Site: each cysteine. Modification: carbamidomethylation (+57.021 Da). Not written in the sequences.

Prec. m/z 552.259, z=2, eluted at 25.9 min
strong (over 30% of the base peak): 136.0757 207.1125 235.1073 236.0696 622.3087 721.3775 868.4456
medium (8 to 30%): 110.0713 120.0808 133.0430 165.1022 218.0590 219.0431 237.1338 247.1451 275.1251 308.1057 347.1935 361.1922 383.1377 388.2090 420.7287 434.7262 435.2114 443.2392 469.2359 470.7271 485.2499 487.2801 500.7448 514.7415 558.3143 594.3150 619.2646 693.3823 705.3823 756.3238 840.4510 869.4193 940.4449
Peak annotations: 236.07 [y2 +CG] | 383.14 [y3 +F] | 619.26 [y5 +HV] | 756.32 [y6 +H] | 435.21 [y7++ +L] | 940.44 [y8 +A] | 470.73 [y8++] | 235.11 [b2 +YA] | 485.25 [b4 +LH] | 622.31 [b5 +H] | 721.38 [b6 +V] | 361.19 [b6++] | 868.45 [b7 +F] | 434.73 [b7++] | 514.74 [b8++ +C] | 218.06 [y2-H2O] | 207.11 [a2] | 594.32 [a5] | 693.38 [a6] | 840.45 [a7] | 237.13 [int(HV)] | 247.15 [int(VF)] | 275.13 [int(HH)] | 308.11 [int(FC)] | 388.21 [int(LHH)] | 487.28 [int(LHHV)] | 110.07 [immonium H] | 120.08 [immonium F] | 133.04 [immonium C(cam)] | 136.08 [immonium Y]
Best hit: YALHHVFCG
Confidence: firm, 99%
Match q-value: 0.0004

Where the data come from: Conditions of this sample: run type: standard; material: synthetic tryptic peptide pool. Fragmentation: HCD; instrument: Orbitrap Fusion ETD. The sample consists of synthetic peptides.